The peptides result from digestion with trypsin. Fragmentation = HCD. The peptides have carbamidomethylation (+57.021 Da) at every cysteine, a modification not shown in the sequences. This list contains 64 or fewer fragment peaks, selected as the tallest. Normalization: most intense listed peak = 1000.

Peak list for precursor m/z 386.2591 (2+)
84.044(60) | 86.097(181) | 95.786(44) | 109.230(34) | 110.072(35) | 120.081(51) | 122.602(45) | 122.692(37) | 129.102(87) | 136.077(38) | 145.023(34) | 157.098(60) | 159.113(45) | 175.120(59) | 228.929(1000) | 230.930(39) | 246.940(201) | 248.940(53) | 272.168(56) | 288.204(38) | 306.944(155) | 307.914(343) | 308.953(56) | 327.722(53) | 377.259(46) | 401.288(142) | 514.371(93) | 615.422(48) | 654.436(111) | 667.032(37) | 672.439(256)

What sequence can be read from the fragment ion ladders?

A neutral mass of 770.504 Da follows from the precursor at m/z 386.2591 with charge 2+.

y series read C-terminus first; origin at water plus a proton (19.018):
y1 175.120: +156.102 = R
y2 288.204: +113.084 = L/I
y3 401.288: +113.084 = L/I
y4 514.371: +113.083 = L/I
y5 615.422: +101.051 = T
y6 672.439: +57.017 = G
From the final y ion to the full peptide (MH+): 99.07 = V

The peptide VGTIILR is the match, with a theoretical mass of 770.501 Da. The masses do not tell L from I, so that choice is not read from the ladders.

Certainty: 0.99
Ions assigned:
86.097 imm. L/I
129.102 a2
157.098 b2
175.120 y1
288.204 y2
327.722 y6-H2O^2+
401.288 y3
514.371 y4
615.422 y5
654.436 y6-H2O
672.439 y6